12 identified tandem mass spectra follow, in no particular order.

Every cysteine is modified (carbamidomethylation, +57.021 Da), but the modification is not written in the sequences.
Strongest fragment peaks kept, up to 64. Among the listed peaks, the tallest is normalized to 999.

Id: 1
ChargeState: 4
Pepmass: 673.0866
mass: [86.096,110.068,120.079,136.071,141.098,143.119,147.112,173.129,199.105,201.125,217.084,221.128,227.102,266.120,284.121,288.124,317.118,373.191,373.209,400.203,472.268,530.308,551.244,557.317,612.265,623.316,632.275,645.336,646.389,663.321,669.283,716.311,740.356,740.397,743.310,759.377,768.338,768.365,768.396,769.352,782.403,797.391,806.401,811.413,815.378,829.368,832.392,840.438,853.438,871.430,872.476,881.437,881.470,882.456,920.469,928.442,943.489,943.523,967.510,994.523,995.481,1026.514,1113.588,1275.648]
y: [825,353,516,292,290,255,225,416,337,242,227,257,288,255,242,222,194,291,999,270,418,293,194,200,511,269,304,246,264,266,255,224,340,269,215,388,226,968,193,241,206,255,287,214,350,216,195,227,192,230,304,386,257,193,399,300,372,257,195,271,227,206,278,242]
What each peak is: 147.112 [y1 +K], 646.389 [y6], 806.401 [y7 +C], 612.265 [b5], 669.283 [b6 +G], 768.365 [b7 +V], 881.437 [b8 +L], 994.523 [b9 +L], 472.268 [y4-H2O], 86.096 [Imm-L/I], 120.079 [Imm-F]
Sequences that fit:
1. NERPDGVLLTFGGQTALNCGVELTK - fairly confident

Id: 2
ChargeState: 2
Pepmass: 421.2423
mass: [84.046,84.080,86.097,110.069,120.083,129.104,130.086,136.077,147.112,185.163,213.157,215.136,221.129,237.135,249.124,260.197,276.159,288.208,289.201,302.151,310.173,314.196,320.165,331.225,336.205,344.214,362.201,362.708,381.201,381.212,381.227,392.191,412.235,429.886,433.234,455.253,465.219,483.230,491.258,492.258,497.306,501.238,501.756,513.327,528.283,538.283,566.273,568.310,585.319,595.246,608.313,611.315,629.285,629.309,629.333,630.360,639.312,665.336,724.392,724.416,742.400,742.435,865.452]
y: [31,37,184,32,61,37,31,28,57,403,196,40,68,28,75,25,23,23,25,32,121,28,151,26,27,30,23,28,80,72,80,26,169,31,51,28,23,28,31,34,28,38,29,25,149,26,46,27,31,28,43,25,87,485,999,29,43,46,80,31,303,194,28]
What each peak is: 147.112 [y1 +K], 310.173 [y2 +Y], 381.212 [y3 +A], 528.283 [y4 +F], 629.333 [y5 +T], 742.400 [y6 +L], 213.157 [b2 +VL], 130.086 [y1-NH3], 611.315 [y5-H2O], 724.392 [y6-H2O], 362.708 [y6-H2O(2+)], 185.163 [a2], 412.235 [p-H2O(2+)], 215.136 [int. LT], 221.129 [int. TF-CO], 249.124 [int. TF], 84.080 [Imm-K-NH3], 86.097 [Imm-L/I], 120.083 [Imm-F], 136.077 [Imm-Y]
Sequences that fit:
1. VLTFAYK - confident

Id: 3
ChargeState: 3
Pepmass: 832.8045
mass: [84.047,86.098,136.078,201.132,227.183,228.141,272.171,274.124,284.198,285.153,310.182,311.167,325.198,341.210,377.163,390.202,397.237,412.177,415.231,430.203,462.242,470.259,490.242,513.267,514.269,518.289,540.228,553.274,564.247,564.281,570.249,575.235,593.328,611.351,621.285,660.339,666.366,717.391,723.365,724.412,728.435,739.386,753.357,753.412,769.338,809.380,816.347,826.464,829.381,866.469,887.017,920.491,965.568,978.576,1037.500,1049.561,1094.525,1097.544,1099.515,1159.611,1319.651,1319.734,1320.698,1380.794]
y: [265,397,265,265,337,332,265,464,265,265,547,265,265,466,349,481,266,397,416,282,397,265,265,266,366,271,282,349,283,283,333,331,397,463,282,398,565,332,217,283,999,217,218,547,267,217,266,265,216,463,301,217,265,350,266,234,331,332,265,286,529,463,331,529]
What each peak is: 518.289 [y5], 728.435 [y7 +PL], 978.576 [y9 +HI], 660.339 [y12(2+) +PED], 887.017 [y16(2+)], 310.182 [b3 +(-17.03)-QVV], 611.351 [b6 +STL], 724.412 [b7 +L], 593.328 [b6-H2O], 86.098 [Imm-L/I]
Sequences that fit:
1. (-17.03)-QVVSTLLINIIPEDHIPLNLSGK - fairly confident

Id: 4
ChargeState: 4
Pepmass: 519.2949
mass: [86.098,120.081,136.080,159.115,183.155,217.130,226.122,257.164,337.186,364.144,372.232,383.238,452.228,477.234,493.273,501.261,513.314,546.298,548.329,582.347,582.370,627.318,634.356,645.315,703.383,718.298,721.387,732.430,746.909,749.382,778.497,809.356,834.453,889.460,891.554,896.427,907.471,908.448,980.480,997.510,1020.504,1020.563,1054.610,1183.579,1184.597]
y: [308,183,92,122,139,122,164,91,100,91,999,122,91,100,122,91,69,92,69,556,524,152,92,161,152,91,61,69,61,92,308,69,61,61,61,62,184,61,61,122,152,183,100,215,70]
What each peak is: 372.232 [y3 +PQK], 582.370 [y5 +PL], 778.497 [y7 +PV], 907.471 [b8], 1020.563 [b9 +L], 257.164 [y2-H2O], 383.238 [b4-H2O], 889.460 [b8-H2O], 159.115 [a2], 86.098 [Imm-L/I], 120.081 [Imm-F], 136.080 [Imm-Y]
Sequences that fit:
1. VSITFDPFLYLPVPLPQK - fairly confident

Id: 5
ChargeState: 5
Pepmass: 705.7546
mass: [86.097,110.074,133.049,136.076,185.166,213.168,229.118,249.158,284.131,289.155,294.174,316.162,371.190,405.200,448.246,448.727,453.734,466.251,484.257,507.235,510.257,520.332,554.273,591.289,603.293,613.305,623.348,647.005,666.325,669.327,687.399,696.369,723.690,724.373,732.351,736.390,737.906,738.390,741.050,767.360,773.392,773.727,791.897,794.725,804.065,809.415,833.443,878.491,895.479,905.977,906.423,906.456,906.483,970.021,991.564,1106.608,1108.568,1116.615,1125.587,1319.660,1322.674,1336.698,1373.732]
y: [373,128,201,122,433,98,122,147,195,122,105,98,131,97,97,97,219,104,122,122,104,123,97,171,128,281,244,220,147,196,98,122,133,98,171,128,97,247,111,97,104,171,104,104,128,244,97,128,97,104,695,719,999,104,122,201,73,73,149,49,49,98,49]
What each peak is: 510.257 [y4], 623.348 [y5 +L], 809.415 [y7 +AD], 405.200 [y7(2+)], 906.456 [y8 +P], 453.734 [y8(2+)], 1116.615 [y10 +PL], 520.332 [b5], 878.491 [b8 +NML], 991.564 [b9 +L], 1106.608 [b10 +D], 1336.698 [b12 +VM], 905.977 [b16(2+)], 970.021 [b17(2+) +Q], 647.005 [b17(3+)], 1319.660 [b12-NH3], 185.166 [a2], 86.097 [Imm-L/I], 136.076 [Imm-Y]
Sequences that fit:
1. LVIGHNMLLDVMHTVHQFYCPLPADLSEFK - fairly confident

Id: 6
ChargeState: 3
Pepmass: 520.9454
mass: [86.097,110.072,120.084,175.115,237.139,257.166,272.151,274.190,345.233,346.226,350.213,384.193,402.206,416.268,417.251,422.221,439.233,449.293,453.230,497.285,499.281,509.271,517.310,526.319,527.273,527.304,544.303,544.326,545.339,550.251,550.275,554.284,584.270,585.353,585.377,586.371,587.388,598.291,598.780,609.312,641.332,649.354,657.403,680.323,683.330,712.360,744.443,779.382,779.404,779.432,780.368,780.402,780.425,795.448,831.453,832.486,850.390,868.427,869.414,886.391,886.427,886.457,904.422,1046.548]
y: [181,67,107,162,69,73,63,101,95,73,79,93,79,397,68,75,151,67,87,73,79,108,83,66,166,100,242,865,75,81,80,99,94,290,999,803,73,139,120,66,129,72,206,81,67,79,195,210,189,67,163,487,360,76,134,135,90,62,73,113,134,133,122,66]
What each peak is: 274.190 [y2 +VR], 345.233 [y3 +A], 416.268 [y4 +A], 544.326 [y5 +Q], 657.403 [y6 +I], 744.443 [y7 +S], 831.453 [y8 +S], 1046.548 [y11 +GSA], 402.206 [b5], 904.422 [b11], 257.166 [y2-NH3], 527.304 [y5-NH3], 384.193 [b5-H2O], 497.285 [b6-H2O], 554.284 [b7-H2O], 641.332 [b8-H2O], 712.360 [b9-H2O], 886.427 [b11-H2O], 86.097 [Imm-L/I]
Sequences that fit:
1. LGSSGLGSASSIQAAVR - confident

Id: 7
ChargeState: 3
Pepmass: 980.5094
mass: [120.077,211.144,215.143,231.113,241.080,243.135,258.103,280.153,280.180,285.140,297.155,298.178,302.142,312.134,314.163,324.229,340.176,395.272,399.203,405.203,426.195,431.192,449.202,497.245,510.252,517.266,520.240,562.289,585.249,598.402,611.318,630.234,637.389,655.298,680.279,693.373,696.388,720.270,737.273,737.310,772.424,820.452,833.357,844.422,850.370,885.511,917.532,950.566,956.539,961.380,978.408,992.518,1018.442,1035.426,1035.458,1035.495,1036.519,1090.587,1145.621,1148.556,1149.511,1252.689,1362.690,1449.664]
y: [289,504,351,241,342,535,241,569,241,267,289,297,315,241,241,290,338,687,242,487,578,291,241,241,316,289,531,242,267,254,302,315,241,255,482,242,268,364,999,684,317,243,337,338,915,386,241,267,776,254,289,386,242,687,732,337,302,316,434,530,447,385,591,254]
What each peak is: 405.203 [y4], 520.240 [y5 +D], 680.279 [y6 +C], 850.370 [y8 +IG], 1035.458 [y10 +GQ], 1148.556 [y11 +L], 1362.690 [y13 +TL], 844.422 [y16(2+) +EPV], 243.135 [b2 +IE], 562.289 [b5 +AFT], 772.424 [b7 +PL], 885.511 [b8 +L], 956.539 [b9 +A], 1252.689 [b12 +PAQ], 720.270 [y7-NH3], 833.357 [y8-NH3], 1018.442 [y10-NH3], 215.143 [a2], 297.155 [int. PAQ], 298.178 [int. PVT], 324.229 [int. PLL], 449.202 [int. EAFT]
Sequences that fit:
1. IEAFTPLLAPAQEPVTLLGQIGCDSNGK - fairly confident

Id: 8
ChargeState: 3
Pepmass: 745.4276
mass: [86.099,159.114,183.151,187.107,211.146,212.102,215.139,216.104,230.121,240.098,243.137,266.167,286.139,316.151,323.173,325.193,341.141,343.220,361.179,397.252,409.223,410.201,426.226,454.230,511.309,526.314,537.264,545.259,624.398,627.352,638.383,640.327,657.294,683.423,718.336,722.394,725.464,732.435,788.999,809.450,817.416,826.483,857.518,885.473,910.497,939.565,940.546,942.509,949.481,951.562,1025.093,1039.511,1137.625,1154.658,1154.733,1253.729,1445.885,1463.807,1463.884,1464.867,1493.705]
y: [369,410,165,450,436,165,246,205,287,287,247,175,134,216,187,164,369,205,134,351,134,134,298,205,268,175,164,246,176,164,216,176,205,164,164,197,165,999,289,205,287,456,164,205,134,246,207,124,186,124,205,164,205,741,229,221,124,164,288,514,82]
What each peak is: 826.483 [y7], 939.565 [y8 +I], 1154.658 [y10 +SQ], 1253.729 [y11 +V], 1463.884 [y13 +PL], 732.435 [y13(2+)], 187.107 [b2 +SV], 316.151 [b3 +E], 545.259 [b5 +QT], 809.450 [y7-NH3], 1137.625 [y10-NH3], 951.562 [y17-NH3(2+)], 640.327 [b6-H2O], 159.114 [a2], 86.099 [Imm-L/I]
Sequences that fit:
1. SVEQTLLPLVSQITTLINHK - fairly confident

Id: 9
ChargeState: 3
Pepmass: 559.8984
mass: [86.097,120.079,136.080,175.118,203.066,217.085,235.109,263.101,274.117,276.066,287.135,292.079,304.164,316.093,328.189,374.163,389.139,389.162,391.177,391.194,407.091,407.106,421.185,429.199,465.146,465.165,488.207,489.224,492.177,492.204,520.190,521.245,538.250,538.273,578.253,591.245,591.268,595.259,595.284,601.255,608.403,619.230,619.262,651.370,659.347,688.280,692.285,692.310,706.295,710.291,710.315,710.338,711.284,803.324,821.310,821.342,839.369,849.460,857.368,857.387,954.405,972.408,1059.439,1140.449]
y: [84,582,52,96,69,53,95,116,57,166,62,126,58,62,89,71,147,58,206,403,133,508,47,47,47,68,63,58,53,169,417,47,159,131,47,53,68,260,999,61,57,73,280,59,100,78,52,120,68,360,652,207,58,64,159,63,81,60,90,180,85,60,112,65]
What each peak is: 175.118 [y1 +R], 304.164 [y2 +E], 391.194 [y3 +S], 595.284 [y5 +GF], 710.315 [y6 +D], 857.387 [y7 +F], 429.199 [y7(2+)], 972.408 [y8 +D], 1059.439 [y9 +S], 292.079 [b2 +MC], 407.106 [b3 +D], 520.190 [b4 +L], 619.262 [b5 +V], 706.295 [b6 +S], 821.310 [b7 +D], 1140.449 [b10 +FDG], 287.135 [y2-NH3], 374.163 [y3-NH3], 521.245 [y4-NH3], 578.253 [y5-NH3], 692.310 [y6-H2O], 839.369 [y7-H2O], 954.405 [y8-H2O], 601.255 [b5-H2O], 688.280 [b6-H2O], 591.268 [a5], 203.066 [int. SD], 235.109 [int. FS], 276.066 [int. CD], 328.189 [int. DLV], 465.165 [int. SDFD], 86.097 [Imm-L/I], 120.079 [Imm-F]
Sequences that fit:
1. MCDLVSDFDGFSER - confident

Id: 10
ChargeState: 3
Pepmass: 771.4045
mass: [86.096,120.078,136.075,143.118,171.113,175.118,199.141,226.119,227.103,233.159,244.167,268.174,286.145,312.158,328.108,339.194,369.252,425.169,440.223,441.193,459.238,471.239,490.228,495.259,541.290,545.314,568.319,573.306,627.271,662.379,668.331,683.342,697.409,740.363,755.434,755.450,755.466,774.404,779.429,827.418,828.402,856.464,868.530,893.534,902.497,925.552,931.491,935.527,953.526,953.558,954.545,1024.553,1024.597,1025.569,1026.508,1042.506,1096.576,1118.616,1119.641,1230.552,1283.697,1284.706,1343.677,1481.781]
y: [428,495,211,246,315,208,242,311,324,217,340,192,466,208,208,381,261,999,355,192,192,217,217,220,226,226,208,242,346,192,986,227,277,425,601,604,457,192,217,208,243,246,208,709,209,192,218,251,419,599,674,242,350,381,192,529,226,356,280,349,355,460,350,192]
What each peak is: 175.118 [y1 +R], 545.314 [y4 +QIE], 755.434 [y6 +PL], 953.526 [y8 +PT], 1024.597 [y9 +A], 1481.781 [y13], 171.113 [b2 +GL], 286.145 [y2-H2O], 935.527 [y8-H2O], 568.319 [y10-NH3(2+)], 440.223 [b4-H2O], 143.118 [a2], 244.167 [a3], 86.096 [Imm-L/I]
Sequences that fit:
1. GLTWLMEDTLQAPTPLQIER - fairly confident

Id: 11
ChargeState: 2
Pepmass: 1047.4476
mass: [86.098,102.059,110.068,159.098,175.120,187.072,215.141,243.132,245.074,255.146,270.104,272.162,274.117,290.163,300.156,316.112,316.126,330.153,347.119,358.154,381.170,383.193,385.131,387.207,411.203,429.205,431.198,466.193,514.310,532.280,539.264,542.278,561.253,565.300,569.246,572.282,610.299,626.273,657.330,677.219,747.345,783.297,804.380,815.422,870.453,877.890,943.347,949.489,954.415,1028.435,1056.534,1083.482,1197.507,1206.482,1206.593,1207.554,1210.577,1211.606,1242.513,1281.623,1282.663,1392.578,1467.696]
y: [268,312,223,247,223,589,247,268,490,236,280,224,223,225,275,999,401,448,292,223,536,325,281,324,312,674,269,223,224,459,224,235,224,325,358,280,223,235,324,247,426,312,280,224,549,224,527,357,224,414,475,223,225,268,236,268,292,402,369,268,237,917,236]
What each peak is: 610.299 [y4], 747.345 [y5 +H], 804.380 [y6 +G], 1392.578 [y11], 954.415 [y15(2+)], 187.072 [b2 +AD], 316.112 [b3 +E], 429.205 [b4 +L], 542.278 [b5 +L], 387.207 [int. LLC], 86.098 [Imm-L/I], 110.068 [Imm-H]
Sequences that fit:
1. ADELLCWEDSAGHWLYE - confident

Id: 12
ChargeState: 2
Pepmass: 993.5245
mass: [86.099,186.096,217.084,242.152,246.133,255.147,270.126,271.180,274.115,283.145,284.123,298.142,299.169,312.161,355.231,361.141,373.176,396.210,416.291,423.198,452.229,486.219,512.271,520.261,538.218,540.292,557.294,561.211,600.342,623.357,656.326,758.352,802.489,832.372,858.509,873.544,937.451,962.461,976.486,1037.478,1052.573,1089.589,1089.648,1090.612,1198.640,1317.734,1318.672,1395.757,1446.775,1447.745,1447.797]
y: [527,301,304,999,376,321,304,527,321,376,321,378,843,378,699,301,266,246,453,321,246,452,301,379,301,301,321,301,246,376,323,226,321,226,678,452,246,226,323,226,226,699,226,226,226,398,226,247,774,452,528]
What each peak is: 416.291 [y4], 802.489 [y7 +CLI], 873.544 [y8 +A], 1089.589 [y10 +SE], 1317.734 [y12 +DI], 1446.775 [y13 +E], 299.169 [b4], 271.180 [a4], 86.099 [Imm-L/I]
Sequences that fit:
1. AGGILQEDISEACLILGVK - fairly confident

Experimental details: Material from Homo sapiens was analysed. Peptides were generated by digestion with trypsin. The experiment used TripleTOF 5600 as its mass spectrometer.